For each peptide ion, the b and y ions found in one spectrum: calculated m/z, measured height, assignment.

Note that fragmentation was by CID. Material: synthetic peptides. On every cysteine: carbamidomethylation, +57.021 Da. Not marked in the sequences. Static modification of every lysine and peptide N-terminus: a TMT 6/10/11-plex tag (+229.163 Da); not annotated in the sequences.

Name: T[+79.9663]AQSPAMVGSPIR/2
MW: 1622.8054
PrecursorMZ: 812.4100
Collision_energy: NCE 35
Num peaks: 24
288.203 2 y2
385.256 14 y3
411.184 33 b1
464.258 3 y9^2
472.288 8 y4
482.221 9 b2
507.774 1 y10^2
529.309 30 y5
610.280 40 b3
628.378 25 y6
759.418 43 y7
794.365 68 b5
830.455 8 y8
865.402 6 b6
927.508 98 y9
996.442 24 b7
1014.540 58 y10
1095.511 25 b8
1142.599 33 y11
1152.532 11 b9
1213.636 100 y12
1239.564 3 b10
1336.617 2 b11
1449.701 21 b12

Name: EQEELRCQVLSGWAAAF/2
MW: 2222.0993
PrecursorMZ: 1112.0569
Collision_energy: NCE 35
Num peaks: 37
359.213 2 b1
487.271 3 b2
565.277 1 y5
616.314 7 b3
651.819 4 b8^2
701.353 7 b9^2
709.330 1 y7
739.882 2 y13^2
745.357 12 b4
757.895 8 b10^2
801.411 9 b11^2
804.404 2 y14^2
822.414 2 y8
829.922 15 b12^2
858.441 6 b5
868.925 1 y15^2
921.483 1 y9
922.962 46 b13^2
932.954 2 y16^2
958.480 81 b14^2
993.999 75 b15^2
1014.542 8 b6
1029.517 100 b16^2
1049.542 7 y10
1174.572 2 b7
1302.631 4 b8
1365.673 5 y12
1401.699 12 b9
1478.757 9 y13
1514.783 18 b10
1601.815 5 b11
1607.800 6 y14
1658.837 5 b12
1736.842 2 y15
1844.916 3 b13
1864.901 4 y16
1915.953 1 b14

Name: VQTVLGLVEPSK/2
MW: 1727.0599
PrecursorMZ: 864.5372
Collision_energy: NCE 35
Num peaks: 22
329.239 10 b1
376.276 15 y1
457.297 13 b2
463.308 4 y2
558.345 22 b3
560.361 100 y3
585.868 1 y9^2
657.413 44 b4
689.403 31 y4
770.497 47 b5
788.472 30 y5
827.519 30 b6
901.556 12 y6
940.603 38 b7
958.577 49 y7
1039.671 36 b8
1071.661 40 y8
1168.714 54 b9
1170.729 11 y9
1271.777 9 y10
1352.799 2 b11
1399.836 9 y11

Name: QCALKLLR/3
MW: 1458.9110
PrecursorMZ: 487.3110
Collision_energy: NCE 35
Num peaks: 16
175.119 19 y1
288.203 2 y2
358.229 6 b1
379.776 2 y4^2
401.287 3 y3
436.318 3 y5^2
471.837 7 y6^2
518.259 5 b2
530.323 80 b5^2
551.852 16 y7^2
586.865 96 b6^2
589.297 9 b3
643.407 100 b7^2
702.381 4 b4
758.545 1 y4
1102.697 1 y7

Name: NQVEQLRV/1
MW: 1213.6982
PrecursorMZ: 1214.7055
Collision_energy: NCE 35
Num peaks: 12
344.213 3 b1
387.271 2 y3
472.272 30 b2
515.330 52 y4
571.340 40 b3
644.373 8 y5
700.383 55 b4
743.441 9 y6
828.441 97 b5
871.500 14 y7
941.525 100 b6
1097.626 89 b7

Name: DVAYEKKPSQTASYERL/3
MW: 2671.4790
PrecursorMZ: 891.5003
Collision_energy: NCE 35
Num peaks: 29
288.203 4 y2
345.197 29 b1
417.246 2 y3
444.266 9 b2
515.303 11 b3
580.309 2 y4
582.837 7 b6^2
667.341 9 y5
678.366 9 b4
738.378 9 y6
754.917 13 y11^2
761.466 78 b7^2
807.409 24 b5
809.992 16 b8^2
839.426 38 y7
853.508 100 b9^2
917.538 11 b10^2
933.546 36 y12^2
967.484 7 y8
998.067 9 y13^2
1003.580 4 b12^2
1047.096 4 b13^2
1054.516 4 y9
1079.599 20 y14^2
1115.118 36 y15^2
1128.628 11 b14^2
1151.569 44 y10
1164.667 47 b6
1193.149 40 b15^2